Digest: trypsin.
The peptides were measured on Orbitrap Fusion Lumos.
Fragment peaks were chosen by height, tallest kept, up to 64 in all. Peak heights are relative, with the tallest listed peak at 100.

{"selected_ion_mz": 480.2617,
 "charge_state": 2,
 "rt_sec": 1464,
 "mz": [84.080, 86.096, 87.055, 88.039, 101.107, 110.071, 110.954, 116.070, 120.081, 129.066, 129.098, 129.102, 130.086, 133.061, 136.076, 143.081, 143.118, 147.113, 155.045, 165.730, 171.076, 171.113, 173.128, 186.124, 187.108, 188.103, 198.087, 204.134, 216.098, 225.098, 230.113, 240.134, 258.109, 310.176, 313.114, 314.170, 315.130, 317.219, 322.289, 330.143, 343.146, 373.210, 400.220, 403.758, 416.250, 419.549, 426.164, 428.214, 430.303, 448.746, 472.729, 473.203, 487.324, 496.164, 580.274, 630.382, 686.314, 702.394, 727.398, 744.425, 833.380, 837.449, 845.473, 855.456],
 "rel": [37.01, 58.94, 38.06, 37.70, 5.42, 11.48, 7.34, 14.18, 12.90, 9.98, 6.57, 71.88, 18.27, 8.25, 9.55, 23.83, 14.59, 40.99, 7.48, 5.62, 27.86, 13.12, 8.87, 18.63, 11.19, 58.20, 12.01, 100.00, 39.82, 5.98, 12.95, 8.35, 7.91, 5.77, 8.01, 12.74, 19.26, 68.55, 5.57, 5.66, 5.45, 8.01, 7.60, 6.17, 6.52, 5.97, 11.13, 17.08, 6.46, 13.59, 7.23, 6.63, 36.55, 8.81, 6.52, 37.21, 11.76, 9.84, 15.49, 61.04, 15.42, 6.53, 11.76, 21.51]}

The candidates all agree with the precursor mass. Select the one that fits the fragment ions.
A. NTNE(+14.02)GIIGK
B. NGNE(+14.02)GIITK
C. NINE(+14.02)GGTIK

A, namely NTNE(+14.02)GIIGK. Match counts for b and y ions: 11 for A, 2 for B and 2 for C.

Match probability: 90%
Marked peaks: 204.134 y2+, 129.102 y1-H2O+, 317.219 y3+, 744.425 y7+, 86.096 imm L/I, 188.103 a2+, 147.113 y1+, 216.098 b2+, 87.055 a1+, 630.382 y6+, 84.080 imm K-NH3, 487.324 y5+, 315.130 int(NE(+14.02)G), 186.124 y2-H2O+, 130.086 y1-NH3+, 428.214 int(NE(+14.02)GI), 727.398 y7-NH3+, 143.118 int(GI-CO), 171.113 int(GI), 230.113 int(NE(+14.02)-CO), 314.170 int(E(+14.02)GI), 198.087 b2-H2O+, 845.473 y8+, 187.108 y2-NH3+, 313.114 b3-NH3+, 258.109 int(NE(+14.02)), 473.203 b4+, 430.303 y4+, 330.143 b3+, 101.107 imm K